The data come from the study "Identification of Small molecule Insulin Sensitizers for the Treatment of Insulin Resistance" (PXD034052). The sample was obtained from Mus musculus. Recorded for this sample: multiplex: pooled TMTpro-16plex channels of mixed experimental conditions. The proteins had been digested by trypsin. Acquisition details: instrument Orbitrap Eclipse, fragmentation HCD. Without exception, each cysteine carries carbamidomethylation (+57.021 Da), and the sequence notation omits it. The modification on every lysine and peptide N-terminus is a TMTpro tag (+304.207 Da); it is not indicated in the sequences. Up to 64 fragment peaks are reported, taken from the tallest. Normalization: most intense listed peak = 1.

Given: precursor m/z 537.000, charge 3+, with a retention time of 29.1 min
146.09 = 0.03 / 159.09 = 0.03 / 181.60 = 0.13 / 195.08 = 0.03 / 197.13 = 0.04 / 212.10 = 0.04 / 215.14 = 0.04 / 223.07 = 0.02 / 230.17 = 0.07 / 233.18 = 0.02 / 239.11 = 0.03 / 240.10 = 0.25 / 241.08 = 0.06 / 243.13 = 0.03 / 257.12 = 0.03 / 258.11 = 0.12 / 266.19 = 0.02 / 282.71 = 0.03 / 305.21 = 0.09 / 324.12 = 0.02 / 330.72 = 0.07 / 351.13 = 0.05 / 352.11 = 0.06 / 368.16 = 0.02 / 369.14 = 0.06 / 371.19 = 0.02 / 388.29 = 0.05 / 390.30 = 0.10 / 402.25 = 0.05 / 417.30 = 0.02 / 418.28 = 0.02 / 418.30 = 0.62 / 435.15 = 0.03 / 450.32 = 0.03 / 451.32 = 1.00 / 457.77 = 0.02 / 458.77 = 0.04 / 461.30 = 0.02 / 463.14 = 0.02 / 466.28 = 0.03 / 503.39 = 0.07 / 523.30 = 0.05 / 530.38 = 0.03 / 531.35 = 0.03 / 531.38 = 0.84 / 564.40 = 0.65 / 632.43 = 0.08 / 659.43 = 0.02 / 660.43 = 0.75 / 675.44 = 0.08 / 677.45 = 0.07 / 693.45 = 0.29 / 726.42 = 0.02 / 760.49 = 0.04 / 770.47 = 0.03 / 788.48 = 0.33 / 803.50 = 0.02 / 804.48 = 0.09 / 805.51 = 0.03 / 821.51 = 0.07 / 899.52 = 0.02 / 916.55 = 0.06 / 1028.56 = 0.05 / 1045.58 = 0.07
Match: LLEQQELK
Confidence in the match: 0.99
Alternatives: -
Formula: C60[13C]14H127N13[15N]4O21
Calculated monoisotopic mass: 1607.9744 Da
Backbone bonds with an ion: 7 of 7
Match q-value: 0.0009
Measured neutral mass: 1607.978 Da
Peak assignments:
146.09 = 0.03 "unassigned" / 159.09 = 0.03 "unassigned" / 181.60 = 0.13 "unassigned" / 195.08 = 0.03 "unassigned" / 197.13 = 0.04 "unassigned" / 212.10 = 0.04 "unassigned" / 215.14 = 0.04 "LE-CO internal" / 223.07 = 0.02 "unassigned" / 230.17 = 0.07 "unassigned" / 233.18 = 0.02 "unassigned" / 239.11 = 0.03 "unassigned" / 240.10 = 0.25 "EQ-H2O internal" / 241.08 = 0.06 "unassigned" / 243.13 = 0.03 "LE internal" / 257.12 = 0.03 "QQ internal" / 258.11 = 0.12 "EQ internal" / 266.19 = 0.02 "unassigned" / 282.71 = 0.03 "y2++" / 305.21 = 0.09 "whole tag" / 324.12 = 0.02 "unassigned" / 330.72 = 0.07 "unassigned" / 351.13 = 0.05 "unassigned" / 352.11 = 0.06 "unassigned" / 368.16 = 0.02 "unassigned" / 369.14 = 0.06 "unassigned" / 371.19 = 0.02 "LEQ internal" / 388.29 = 0.05 "unassigned" / 390.30 = 0.10 "a1+" / 402.25 = 0.05 "y4-H2O++" / 417.30 = 0.02 "unassigned" / 418.28 = 0.02 "unassigned" / 418.30 = 0.62 "b1+" / 435.15 = 0.03 "unassigned" / 450.32 = 0.03 "unassigned" / 451.32 = 1.00 "y1+" / 457.77 = 0.02 "unassigned" / 458.77 = 0.04 "unassigned" / 461.30 = 0.02 "unassigned" / 463.14 = 0.02 "unassigned" / 466.28 = 0.03 "y5-H2O++" / 503.39 = 0.07 "a2+" / 523.30 = 0.05 "unassigned" / 530.38 = 0.03 "unassigned" / 531.35 = 0.03 "unassigned" / 531.38 = 0.84 "b2+" / 564.40 = 0.65 "y2+" / 632.43 = 0.08 "a3+" / 659.43 = 0.02 "unassigned" / 660.43 = 0.75 "b3+" / 675.44 = 0.08 "y3-H2O+" / 677.45 = 0.07 "unassigned" / 693.45 = 0.29 "y3+" / 726.42 = 0.02 "unassigned" / 760.49 = 0.04 "a4+" / 770.47 = 0.03 "b4-H2O+" / 788.48 = 0.33 "b4+" / 803.50 = 0.02 "y4-H2O+" / 804.48 = 0.09 "y4-NH3+" / 805.51 = 0.03 "unassigned" / 821.51 = 0.07 "y4+" / 899.52 = 0.02 "b5-NH3+" / 916.55 = 0.06 "b5+" / 1028.56 = 0.05 "b6-NH3+" / 1045.58 = 0.07 "b6+"